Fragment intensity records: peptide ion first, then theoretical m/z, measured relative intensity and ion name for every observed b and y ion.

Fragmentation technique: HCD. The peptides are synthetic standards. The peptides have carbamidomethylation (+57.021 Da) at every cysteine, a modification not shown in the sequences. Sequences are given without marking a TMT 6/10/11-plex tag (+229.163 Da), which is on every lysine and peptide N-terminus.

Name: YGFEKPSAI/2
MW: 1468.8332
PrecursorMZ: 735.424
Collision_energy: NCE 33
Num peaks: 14
387.22 160 y4
393.23 370 b1
450.26 160 b2
542.32 999 b5(2+)
590.84 120 b6(2+)
597.32 120 b3
634.36 420 b7(2+)
669.88 669 b8(2+)
726.37 390 b4
744.48 340 y5
873.52 70 y6
1020.59 60 y7
1077.61 370 y8
1083.62 80 b5

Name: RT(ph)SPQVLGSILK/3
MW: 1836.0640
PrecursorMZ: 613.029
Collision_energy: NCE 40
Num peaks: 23
193.64 70 b1(2+)
245.18 10 y2(2+)
284.15 230 b2(2+)
301.73 10 y3(2+)
327.66 70 b3(2+)
376.28 889 y1
440.22 779 b5(2+)
489.36 999 y2
489.75 410 b6(2+)
546.29 130 b7(2+)
574.80 60 b8(2+)
592.38 20 y9(2+)
602.44 180 y3
618.32 40 b9(2+)
654.32 20 b3
689.48 180 y4
746.50 609 y5
859.58 230 y6
879.43 40 b5
958.65 60 y7
978.50 30 b6
1183.76 20 y9
1270.79 20 y10

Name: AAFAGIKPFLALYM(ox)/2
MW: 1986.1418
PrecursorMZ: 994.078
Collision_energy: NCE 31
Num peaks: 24
166.05 70 y1
301.21 120 b1
329.12 170 y2
372.24 130 b2
442.20 40 y3
513.24 20 y4
519.31 130 b3
559.36 300 b7(2+)
590.35 120 b4
607.89 20 b8(2+)
626.32 10 y5
647.37 70 b5
681.42 180 b9(2+)
737.96 450 b10(2+)
760.46 100 b6
773.48 849 b11(2+)
830.02 999 b12(2+)
870.44 50 y7
911.56 440 b13(2+)
1117.71 110 b7
1227.70 20 y8
1361.83 10 b9
1474.92 10 b10
1545.96 10 b11

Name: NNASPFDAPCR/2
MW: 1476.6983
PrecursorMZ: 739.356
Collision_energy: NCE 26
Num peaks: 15
175.12 50 y1
344.21 50 b1
432.20 50 y3
458.26 50 b2
503.24 999 y4
529.29 60 b3
616.33 120 b4
860.45 20 b6
862.39 70 y7
949.42 50 y8
975.47 779 b7
1020.46 40 y9
1046.51 90 b8
1134.50 40 y10
1303.59 20 b10

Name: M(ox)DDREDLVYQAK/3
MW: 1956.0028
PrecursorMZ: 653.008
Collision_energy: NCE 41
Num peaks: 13
376.28 793 y1
447.31 999 y2
492.23 59 b2
504.22 176 b6(2+)
575.37 588 y3
675.88 294 y9(2+)
733.40 323 y10(2+)
738.43 705 y4
790.91 147 y11(2+)
837.50 147 y5
950.59 323 y6
1194.66 147 y8
1581.74 88 b11

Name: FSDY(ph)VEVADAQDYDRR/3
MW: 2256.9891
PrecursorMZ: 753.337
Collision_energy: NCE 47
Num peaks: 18
166.11 420 y2(2+)
175.12 779 y1
223.63 20 y3(2+)
305.16 170 y4(2+)
331.22 160 y2
362.67 20 y5(2+)
377.24 240 b1
446.25 20 y3
462.22 70 y7(2+)
464.27 110 b2
519.73 10 y8(2+)
579.30 999 b3
609.31 10 y4
724.34 10 y5
822.33 250 b4
921.40 70 b5
1050.44 70 b6
1149.51 10 b7

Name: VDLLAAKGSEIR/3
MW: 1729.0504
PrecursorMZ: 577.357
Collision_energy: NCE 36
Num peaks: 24
175.12 989 y1
288.20 569 y2
329.24 220 b1
417.25 30 y3
444.27 579 b2
459.78 40 y6(2+)
495.30 100 y7(2+)
504.28 30 y4
530.82 130 y8(2+)
557.35 290 b3
561.30 120 y5
585.39 280 b7(2+)
587.36 190 y9(2+)
613.90 110 b8(2+)
643.90 699 y10(2+)
657.41 160 b9(2+)
670.43 220 b4
701.42 330 y11(2+)
721.93 999 b10(2+)
741.47 120 b5
778.48 350 b11(2+)
812.51 40 b6
989.59 30 y7
1060.63 50 y8

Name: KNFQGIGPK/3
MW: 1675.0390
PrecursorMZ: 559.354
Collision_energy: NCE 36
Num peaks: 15
237.17 79 y2(2+)
294.22 79 b1(2+)
351.24 105 b2(2+)
376.28 999 y1
424.77 289 b3(2+)
473.33 368 y2
488.80 605 b4(2+)
517.31 736 b5(2+)
530.35 868 y3
545.32 184 y8(2+)
573.86 447 b6(2+)
602.37 289 b7(2+)
650.89 184 b8(2+)
700.46 342 y5
828.51 79 y6

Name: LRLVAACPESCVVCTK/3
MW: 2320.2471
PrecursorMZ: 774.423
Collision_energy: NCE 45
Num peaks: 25
250.18 180 b2(2+)
306.72 40 b3(2+)
343.25 280 b1
356.26 100 b4(2+)
376.28 999 y1
391.78 170 b5(2+)
427.29 220 b6(2+)
477.32 709 y2
499.36 140 b2
507.31 569 b7(2+)
555.84 110 b8(2+)
612.44 60 b3
620.36 509 b9(2+)
637.35 939 y3
663.87 110 b10(2+)
711.51 160 b4
736.42 599 y4
782.54 310 b5
835.49 130 y5
853.58 340 b6
995.52 70 y6
1013.61 250 b7
1082.55 90 y7
1239.71 120 b9
1326.74 50 b10

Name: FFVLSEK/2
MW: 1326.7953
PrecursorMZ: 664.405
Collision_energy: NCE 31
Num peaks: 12
376.28 470 y1
377.24 779 b1
505.32 240 y2
524.31 729 b2
592.35 769 y3
623.38 899 b3
705.43 999 y4
736.46 559 b4
804.50 549 y5
823.49 210 b5
951.57 909 y6
952.53 360 b6

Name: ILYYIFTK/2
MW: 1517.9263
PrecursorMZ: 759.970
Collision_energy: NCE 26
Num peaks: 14
343.25 999 b1
376.28 350 y1
456.34 699 b2
477.32 400 y2
619.40 699 b3
624.39 669 y3
737.48 500 y4
782.46 500 b4
895.55 500 b5
900.54 669 y5
1042.62 220 b6
1063.60 649 y6
1143.67 200 b7
1176.69 879 y7